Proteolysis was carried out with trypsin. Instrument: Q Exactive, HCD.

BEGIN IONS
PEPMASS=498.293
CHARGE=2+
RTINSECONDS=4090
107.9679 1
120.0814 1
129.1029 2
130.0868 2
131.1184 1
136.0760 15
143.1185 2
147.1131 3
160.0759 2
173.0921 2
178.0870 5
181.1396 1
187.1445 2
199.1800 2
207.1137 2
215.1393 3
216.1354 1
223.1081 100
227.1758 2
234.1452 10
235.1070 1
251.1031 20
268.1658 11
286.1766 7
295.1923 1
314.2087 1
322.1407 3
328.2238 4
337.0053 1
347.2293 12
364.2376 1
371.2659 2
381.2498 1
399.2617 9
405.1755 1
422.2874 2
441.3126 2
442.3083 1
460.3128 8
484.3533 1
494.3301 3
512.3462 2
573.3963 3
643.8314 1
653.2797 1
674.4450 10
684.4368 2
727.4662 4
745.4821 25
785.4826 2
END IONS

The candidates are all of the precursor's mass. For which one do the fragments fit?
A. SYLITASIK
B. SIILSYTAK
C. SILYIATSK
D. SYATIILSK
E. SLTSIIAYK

D - SYATIILSK.

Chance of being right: 99%
Ion assignments:
147.1131  y_1
234.1452  y_2
347.2293  y_3
460.3128  y_4
573.3963  y_5
674.4450  y_6
745.4821  y_7
251.1031  b_2
322.1407  b_3
129.1029  y_1-18
130.0868  y_1-17
216.1354  y_2-18
727.4662  y_7-18
364.2376  y_7-18(2+)
405.1755  b_4-18
223.1081  a_2
173.0921  int. AT
187.1445  int. TI-28
199.1800  int. II-28
207.1137  int. YA-28
215.1393  int. TI
227.1758  int. II
235.1070  int. YA
268.1658  int. ATI-18
286.1766  int. ATI
314.2087  int. ILS
328.2238  int. TII
399.2617  int. ATII
136.0760  imm(Y)